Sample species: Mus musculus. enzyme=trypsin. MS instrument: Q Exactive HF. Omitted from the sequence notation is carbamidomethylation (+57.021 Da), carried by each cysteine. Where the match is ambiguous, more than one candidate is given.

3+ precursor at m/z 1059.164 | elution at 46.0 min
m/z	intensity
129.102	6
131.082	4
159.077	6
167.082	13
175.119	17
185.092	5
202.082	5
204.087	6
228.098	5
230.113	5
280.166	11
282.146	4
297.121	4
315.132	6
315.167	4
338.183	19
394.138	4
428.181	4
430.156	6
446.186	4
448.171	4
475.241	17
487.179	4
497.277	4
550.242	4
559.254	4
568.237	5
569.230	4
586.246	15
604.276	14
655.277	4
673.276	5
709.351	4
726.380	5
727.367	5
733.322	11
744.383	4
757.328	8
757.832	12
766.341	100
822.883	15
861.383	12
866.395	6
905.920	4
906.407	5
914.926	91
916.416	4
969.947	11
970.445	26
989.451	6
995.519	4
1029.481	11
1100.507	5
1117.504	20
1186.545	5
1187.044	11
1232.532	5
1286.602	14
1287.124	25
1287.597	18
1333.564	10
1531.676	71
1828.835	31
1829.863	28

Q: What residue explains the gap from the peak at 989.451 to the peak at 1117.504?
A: Observed 128.053, residue mass 128.059, matched to glutamine (Q).

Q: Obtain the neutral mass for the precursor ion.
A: 3174.470 Da. Working: subtract the proton mass 1.00728 from the m/z, then multiply by 3.

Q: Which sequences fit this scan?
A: GTSSDGVSLSNLTQPSLPTTDQQQEEHYR (prob. 0.99)

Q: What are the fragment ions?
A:
175.119 y(1)
338.183 y(2)
475.241 y(3)
604.276 y(4)
733.322 y(5)
861.383 y(6)
989.451 y(7)
1117.504 y(8)
559.254 y(8)++
1232.532 y(9)
1333.564 y(10)
1531.676 y(12)
766.341 y(12)++
822.883 y(13)++
866.395 y(14)++
1828.835 y(15)
914.926 y(15)++
1029.481 y(17)++
1186.545 y(20)++
1286.602 y(22)++
159.077 b(2)
448.171 b(5)
550.242 y(8)-H2O++
757.328 y(12)-H2O++
757.832 y(12)-NH3++
905.920 y(15)-H2O++
906.407 y(15)-NH3++
969.947 y(16)-H2O++
970.445 y(16)-NH3++
228.098 b(3)-H2O
315.132 b(4)-H2O
430.156 b(5)-H2O
487.179 b(6)-H2O
586.246 b(7)-H2O
673.276 b(8)-H2O
1100.507 b(12)-H2O
131.082 a(2)
167.082 int(PS-H2O)
185.092 int(PS)
202.082 int(SN)
230.113 int(TQ)
315.167 int(LSN)
446.186 int(TTDQ)
1187.044 y(20)++ 13C

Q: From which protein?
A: Regulation of nuclear pre-mRNA domain-containing protein 2 (Rprd2, Q6NXI6), residues 1052 to 1080.

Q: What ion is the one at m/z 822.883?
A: m/z 822.883 is labelled y(13)++, which refers to the last 13 residues (LPTTDQQQEEHYR), charge 2+.

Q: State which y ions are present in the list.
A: y1, y2, y3, y4, y5, y6, y7, y8, y9, y10, y12, y13, y14, y15, y17, y20 and y22.

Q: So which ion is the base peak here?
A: The m/z 766.341 peak is y(12)++, meaning the last 12 residues (PTTDQQQEEHYR), charge 2+.